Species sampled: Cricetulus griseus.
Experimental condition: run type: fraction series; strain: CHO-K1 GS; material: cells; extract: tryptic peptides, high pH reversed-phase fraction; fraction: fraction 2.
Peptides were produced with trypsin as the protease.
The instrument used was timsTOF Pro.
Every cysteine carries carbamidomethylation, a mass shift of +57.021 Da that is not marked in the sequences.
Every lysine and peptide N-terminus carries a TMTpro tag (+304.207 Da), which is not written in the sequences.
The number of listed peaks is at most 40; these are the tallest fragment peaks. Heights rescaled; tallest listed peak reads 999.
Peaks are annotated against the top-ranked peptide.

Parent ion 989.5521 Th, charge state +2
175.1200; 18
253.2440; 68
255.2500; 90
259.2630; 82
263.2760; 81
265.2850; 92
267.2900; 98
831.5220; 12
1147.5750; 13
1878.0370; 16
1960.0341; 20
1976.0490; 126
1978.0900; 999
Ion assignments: 175.1200: y1 +R | 1147.5750: y9 | 831.5220: b5 | 1978.0900: parent
Candidate: ALQTLPEENYQVLR (prob. 60%)
Precursor neutral mass: 1977.090 Da